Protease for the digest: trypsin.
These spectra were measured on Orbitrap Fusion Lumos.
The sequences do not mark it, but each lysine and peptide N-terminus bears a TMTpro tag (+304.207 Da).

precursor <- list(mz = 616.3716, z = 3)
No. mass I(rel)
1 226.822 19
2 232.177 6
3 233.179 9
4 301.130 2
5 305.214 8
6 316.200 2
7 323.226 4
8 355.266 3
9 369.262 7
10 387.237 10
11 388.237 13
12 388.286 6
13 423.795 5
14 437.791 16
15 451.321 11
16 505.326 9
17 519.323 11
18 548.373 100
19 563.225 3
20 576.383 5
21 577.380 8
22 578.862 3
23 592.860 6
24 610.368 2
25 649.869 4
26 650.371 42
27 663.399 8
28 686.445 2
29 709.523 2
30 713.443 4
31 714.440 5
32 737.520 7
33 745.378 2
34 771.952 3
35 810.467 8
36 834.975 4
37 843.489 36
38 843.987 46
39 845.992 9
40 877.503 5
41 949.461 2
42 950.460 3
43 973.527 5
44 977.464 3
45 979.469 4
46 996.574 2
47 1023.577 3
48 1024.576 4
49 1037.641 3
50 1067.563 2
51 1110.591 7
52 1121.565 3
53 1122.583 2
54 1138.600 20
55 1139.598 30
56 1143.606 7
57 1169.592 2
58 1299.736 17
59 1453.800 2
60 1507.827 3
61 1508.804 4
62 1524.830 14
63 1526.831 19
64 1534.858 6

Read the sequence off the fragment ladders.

Precursor at m/z 616.3716 and 3+, hence neutral mass 1846.093 Da.

The y series goes from the C-terminus, and its starting value is water plus a proton (19.018):
y1 451.321: +432.303 = K(+304.21)
y2 548.373: +97.052 = P
y3 663.399: +115.026 = D
y4 810.467: +147.068 = F
y5 973.527: +163.060 = Y
y6 1110.591: +137.064 = H
From the final y ion to the whole peptide (MH+): 736.51 = K(+304.21) with the terminal +304.21

We read the b series from the N-terminus, starting from a proton (1.007):
b1 737.520: +736.513 = K(+304.21) with the terminal +304.21
b3 1037.641: +300.121 = a gap that fits H + Y, or N + W (order open)
b5 1299.736: +262.095 = a gap that fits D + F, or M + M (order open)
From the final b ion to the whole peptide (MH+ minus water): 529.35 = a gap that fits K(+304.21) + P (order open)

The spectrum is assigned to KHYFDPK, calculated mass 1846.092 Da.

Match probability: 99%
Explained peaks: 301.13 (internal-HY) | 305.21 (whole tag) | 369.26 (b1++) | 437.79 (b2++) | 451.32 (y1) | 519.32 (b3++) | 548.37 (y2) | 563.23 (internal-HYFD) | 592.86 (b4++) | 610.37 (precursor-H2O+++) | 650.37 (b5++) | 663.40 (y3) | 709.52 (a1) | 737.52 (b1) | 810.47 (y4) | 973.53 (y5) | 1037.64 (b3) | 1110.59 (y6) | 1299.74 (b5)